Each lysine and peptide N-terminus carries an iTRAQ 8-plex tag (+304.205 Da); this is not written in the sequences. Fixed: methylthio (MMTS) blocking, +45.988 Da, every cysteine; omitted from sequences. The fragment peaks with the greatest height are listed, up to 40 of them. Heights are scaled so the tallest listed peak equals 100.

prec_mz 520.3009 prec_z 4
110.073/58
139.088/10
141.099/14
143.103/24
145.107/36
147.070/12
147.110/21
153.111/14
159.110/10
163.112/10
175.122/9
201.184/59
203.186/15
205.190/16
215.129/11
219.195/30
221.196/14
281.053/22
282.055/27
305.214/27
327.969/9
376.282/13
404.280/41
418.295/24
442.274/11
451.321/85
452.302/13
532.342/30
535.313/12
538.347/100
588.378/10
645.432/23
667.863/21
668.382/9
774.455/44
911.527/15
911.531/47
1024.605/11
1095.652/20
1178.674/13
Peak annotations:
  451.321 y1
  538.347 y2
  418.295 b1
  532.342 b2
  645.432 b3
  774.455 b4
  911.527 b5
  1024.605 b6
  1095.652 b7
  1178.674 b8-H2O
  110.073 imm H
  305.214 whole tag
Proposed peptides:
1. LNLEHIATSSAVSK (90%)
Elemental formula: C77[13C]14H156N24[15N]2O28
Backbone bonds with an ion: 9 of 13
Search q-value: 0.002
Source protein: Vacuolar protein sorting-associated protein 35 (VPS35, Q96QK1)
Residues: 383-396
Organism: Homo sapiens
Neutral mass: 2077.174 Da
Residues the ladder does not order: T8-V12

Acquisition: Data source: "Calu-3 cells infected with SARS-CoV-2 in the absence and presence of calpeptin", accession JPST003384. Taxon: Homo sapiens. Digestion: trypsin. The spectra were recorded on TripleTOF 5600.